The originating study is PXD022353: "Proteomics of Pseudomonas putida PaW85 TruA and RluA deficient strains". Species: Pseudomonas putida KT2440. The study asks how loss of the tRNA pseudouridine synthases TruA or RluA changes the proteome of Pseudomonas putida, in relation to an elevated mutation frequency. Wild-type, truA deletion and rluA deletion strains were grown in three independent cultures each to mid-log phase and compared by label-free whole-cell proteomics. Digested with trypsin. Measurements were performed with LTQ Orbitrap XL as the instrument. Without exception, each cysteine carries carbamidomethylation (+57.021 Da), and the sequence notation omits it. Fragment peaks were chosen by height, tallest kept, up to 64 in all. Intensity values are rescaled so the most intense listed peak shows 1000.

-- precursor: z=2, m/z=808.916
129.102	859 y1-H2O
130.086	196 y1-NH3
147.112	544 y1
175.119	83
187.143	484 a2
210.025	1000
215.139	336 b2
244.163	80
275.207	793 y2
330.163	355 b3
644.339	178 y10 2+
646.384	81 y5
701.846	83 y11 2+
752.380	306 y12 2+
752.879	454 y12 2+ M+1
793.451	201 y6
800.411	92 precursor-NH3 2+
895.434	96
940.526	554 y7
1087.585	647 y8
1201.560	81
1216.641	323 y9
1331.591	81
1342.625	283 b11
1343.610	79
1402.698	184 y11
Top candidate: LTDAEFFFKQDKK (confident)
Calculated monoisotopic mass: 1615.8246 Da
Explained intensity: 82%
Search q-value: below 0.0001
Protein: Glycine--tRNA ligase beta subunit (glyS, Q88RR9)
Protein positions: 322-334
Observed mass: 1615.817 Da